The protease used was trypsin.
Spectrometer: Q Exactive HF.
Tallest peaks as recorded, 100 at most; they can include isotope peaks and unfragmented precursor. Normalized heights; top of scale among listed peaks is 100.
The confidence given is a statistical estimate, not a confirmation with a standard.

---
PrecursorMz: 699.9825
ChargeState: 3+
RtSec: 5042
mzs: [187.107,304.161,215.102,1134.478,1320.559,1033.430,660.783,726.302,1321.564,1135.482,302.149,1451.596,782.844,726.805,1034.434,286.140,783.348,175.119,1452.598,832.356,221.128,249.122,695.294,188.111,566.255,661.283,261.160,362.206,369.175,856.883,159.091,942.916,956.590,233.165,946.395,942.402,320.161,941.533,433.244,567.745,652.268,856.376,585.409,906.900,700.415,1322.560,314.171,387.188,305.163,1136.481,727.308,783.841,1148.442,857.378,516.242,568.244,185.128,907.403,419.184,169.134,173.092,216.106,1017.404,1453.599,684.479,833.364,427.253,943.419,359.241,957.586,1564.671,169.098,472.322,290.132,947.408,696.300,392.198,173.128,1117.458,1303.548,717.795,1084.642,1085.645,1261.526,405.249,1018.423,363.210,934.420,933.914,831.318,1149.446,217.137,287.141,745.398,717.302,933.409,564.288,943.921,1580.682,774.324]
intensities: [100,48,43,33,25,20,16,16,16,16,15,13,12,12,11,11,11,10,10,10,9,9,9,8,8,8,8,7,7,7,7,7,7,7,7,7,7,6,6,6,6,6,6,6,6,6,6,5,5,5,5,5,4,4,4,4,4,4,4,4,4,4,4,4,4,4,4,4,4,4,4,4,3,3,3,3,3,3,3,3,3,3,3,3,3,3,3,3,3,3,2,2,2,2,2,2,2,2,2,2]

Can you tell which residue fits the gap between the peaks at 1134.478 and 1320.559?
With a residue mass of 186.079, tryptophan (W) matches the gap of 186.081.

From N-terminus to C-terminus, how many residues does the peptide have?
17 residues.

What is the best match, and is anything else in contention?
DVATFLMWTSNHEFDER (99%)

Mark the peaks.
W immonium at 159.09; int(AT) at 173.09; y1 at 175.12; a2 at 187.11; a2 isotope at 188.11; b2 at 215.10; b2 isotope at 216.11; int(TF-CO) at 221.13; int(FL-CO) at 233.17; int(TF) at 249.12; int(FL) at 261.16; b3 at 286.14; b3 isotope at 287.14; int(ATF-H2O) at 302.15; y2 at 304.16; y2 isotope at 305.16; int(ATF) at 320.16; int(TFL) at 362.21; int(TFL) isotope at 363.21; b4-H2O at 369.18; b4 at 387.19; int(FLM) at 392.20; y3 at 419.18; int(ATFL) at 433.24; b5-H2O at 516.24; y4 at 566.26; y9²⁺ at 567.75; y9²⁺ isotope at 568.24; y10-NH3²⁺ at 652.27; y10²⁺ at 660.78; y10²⁺ isotope at 661.28; y5 at 695.29; y5 isotope at 696.30; y11-H2O²⁺ at 717.30; y11-NH3²⁺ at 717.80; y11²⁺ at 726.30; y11²⁺ isotope at 726.81; y11²⁺ 2nd isotope at 727.31; y12-NH3²⁺ at 774.32; y12²⁺ at 782.84; y12²⁺ isotope at 783.35; y6 at 832.36; y6 isotope at 833.36; y13²⁺ at 856.38; y13²⁺ isotope at 856.88; y13²⁺ 2nd isotope at 857.38; y14²⁺ at 906.90; y14²⁺ isotope at 907.40; y15-H2O²⁺ at 933.41; y15-H2O²⁺ isotope at 933.91; y15-H2O²⁺ 2nd isotope at 934.42; y7 at 946.40; y8 at 1033.43; y8 isotope at 1034.43; y9-NH3 at 1117.46; y9 at 1134.48; y9 isotope at 1135.48; y9 2nd isotope at 1136.48; y10 at 1320.56; y10 isotope at 1321.56; y10 2nd isotope at 1322.56; y11 at 1451.60; y11 isotope at 1452.60; y11 2nd isotope at 1453.60; y12 at 1564.67

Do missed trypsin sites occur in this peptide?
None.

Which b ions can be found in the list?
b2, b3 and b4.